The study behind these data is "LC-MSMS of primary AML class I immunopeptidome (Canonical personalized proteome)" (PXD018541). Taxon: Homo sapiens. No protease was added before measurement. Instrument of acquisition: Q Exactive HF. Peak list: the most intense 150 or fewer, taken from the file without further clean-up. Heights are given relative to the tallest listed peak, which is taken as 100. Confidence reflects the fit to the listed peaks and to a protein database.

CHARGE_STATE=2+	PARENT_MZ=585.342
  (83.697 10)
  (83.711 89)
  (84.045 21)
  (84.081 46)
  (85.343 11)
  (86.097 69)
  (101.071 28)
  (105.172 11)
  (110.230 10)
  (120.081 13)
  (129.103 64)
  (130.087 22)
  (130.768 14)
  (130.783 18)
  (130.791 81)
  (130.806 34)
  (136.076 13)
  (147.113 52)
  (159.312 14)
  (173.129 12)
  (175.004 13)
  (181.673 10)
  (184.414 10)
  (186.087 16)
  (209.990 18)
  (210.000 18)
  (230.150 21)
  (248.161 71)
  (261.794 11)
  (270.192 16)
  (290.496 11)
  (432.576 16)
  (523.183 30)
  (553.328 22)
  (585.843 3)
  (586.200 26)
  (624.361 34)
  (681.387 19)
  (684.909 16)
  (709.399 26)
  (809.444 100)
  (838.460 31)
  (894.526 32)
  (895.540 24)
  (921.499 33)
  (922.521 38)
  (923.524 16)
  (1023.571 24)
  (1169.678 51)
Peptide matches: {"RLPWAGQLTK": "99%"}
Mods: none | Formula: C54H88N16O13 | Calculated monoisotopic mass: 1168.6717 Da | Explained intensity: 54% | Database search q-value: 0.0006 | Order not shown by the fragments: R1-L2, P3-W4
Peak annotations:
  84.05 imm(Q-NH3)
  84.08 imm(K-NH3)
  86.10 imm(L/I)
  101.07 imm(Q)
  129.10 y1-H2O
  130.09 y1-NH3
  147.11 y1
  230.15 y2-H2O
  248.16 y2
  270.19 b2
  553.33 b4
  624.36 b5
  681.39 b6
  809.44 b7
  894.53 a8
  922.52 b8
  923.52 b8 M+1
  1023.57 b9
  1169.68 p